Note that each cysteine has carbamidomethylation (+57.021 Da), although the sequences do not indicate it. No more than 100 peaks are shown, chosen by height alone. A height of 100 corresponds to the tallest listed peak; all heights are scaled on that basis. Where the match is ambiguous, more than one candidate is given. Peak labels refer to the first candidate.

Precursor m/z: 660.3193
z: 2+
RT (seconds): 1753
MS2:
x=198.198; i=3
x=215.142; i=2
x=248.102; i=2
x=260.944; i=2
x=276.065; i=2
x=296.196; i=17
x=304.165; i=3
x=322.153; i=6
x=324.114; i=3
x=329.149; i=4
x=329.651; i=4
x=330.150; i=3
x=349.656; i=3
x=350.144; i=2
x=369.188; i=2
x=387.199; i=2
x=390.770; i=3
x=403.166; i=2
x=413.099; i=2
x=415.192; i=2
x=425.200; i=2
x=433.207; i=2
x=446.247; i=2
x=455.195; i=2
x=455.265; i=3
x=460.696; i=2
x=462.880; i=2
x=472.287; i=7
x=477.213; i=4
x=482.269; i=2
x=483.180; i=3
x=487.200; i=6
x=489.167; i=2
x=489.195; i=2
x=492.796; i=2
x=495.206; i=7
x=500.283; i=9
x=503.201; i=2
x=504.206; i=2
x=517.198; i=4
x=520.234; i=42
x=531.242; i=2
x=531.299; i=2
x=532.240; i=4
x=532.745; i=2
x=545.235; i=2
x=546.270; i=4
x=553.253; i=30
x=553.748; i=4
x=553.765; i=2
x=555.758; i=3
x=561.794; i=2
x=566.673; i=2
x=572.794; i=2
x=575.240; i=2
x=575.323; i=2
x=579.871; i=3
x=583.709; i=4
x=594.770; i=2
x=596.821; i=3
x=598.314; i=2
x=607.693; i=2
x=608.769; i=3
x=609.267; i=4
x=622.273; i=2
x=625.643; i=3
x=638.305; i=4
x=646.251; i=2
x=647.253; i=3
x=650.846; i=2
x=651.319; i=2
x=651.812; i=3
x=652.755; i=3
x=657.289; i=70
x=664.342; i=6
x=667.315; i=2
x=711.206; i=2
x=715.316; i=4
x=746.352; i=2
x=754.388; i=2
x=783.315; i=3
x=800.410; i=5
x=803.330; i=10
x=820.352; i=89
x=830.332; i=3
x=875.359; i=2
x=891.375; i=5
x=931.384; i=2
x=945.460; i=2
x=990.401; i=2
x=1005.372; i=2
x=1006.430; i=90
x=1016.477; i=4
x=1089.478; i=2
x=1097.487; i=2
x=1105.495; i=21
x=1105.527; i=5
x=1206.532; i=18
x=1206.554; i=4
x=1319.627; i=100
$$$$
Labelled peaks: 1319.627 [precursor], 1006.430 [y7], 820.352 [y6], 657.289 [y5], 520.234 [y4], 553.253 [y8 2+], 1105.495 [y8], 296.196 [b3-H2O], 803.330 [y6-NH3], 500.283 [b4], 495.206 [y7-NH3 2+], 472.287 [a4], 800.410 [b6], 1206.554 [y9], 517.198 [YHSE internal], 329.149 [y5 2+], 1016.477 [b8], 304.165 [y2], 483.180 [HSEE internal], 651.812 [precursor-NH3 2+], 594.770 [y9-H2O 2+], 433.207 [y3], 482.269 [b4-H2O], 387.199 [TVW internal], 415.192 [y3-H2O], 651.319 [precursor-H2O 2+], 369.188 [TVW-H2O internal], 215.142 [b2], 503.201 [y4-NH3]
Likeliest peptide: LTVWYHSEER
How sure: 0.99
Modified residues: none | Share of listed intensity explained: 73% | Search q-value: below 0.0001 | Taxon: Bos taurus | Measured neutral mass: 1318.624 Da

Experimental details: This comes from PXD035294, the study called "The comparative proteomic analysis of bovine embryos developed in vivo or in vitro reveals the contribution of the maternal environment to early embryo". The sample under study is from Bos taurus. Sample details: material: pool of 4 embryos; time: 4-6 cell stage. Digested with trypsin. MS instrument: timsTOF.